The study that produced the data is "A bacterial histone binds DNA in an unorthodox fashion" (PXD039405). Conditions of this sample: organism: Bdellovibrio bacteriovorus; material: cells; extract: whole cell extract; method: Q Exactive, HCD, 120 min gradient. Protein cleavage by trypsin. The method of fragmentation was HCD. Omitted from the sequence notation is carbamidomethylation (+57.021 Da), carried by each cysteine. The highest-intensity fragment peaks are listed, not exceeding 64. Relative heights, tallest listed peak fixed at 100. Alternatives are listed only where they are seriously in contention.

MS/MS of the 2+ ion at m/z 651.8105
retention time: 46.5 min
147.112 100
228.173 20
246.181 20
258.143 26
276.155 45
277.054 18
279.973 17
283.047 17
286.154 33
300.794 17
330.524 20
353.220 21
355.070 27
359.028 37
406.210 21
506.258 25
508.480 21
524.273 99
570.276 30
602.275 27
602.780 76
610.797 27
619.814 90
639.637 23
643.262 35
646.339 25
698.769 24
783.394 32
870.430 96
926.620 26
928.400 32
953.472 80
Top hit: VWM(ox)SHGDVVEK
Probability: 0.99
Not ruled out: n/a
Modified residues: oxidation on M3
Elemental formula: C57H87N15O18S
Theoretical neutral mass: 1301.6074 Da
Precursor mass error: -0.7 ppm
Matched intensity: 51%
Protein match: GMP synthase [glutamine-hydrolyzing] (guaA, Q6MLD2)
Location: 122-132
Taxon: Bdellovibrio bacteriovorus
Neutral mass: 1301.606 Da
Ion assignments: 147.112 is y1 | 276.155 is y2 | 646.339 is y6 | 783.394 is y7 | 870.430 is y8 | 602.275 is y10++ | 286.154 is b2 | 928.400 is b8 | 258.143 is y2-H2O | 953.472 is y9-CH4SO | 570.276 is y10-CH4SO++ | 619.814 is p-CH4SO++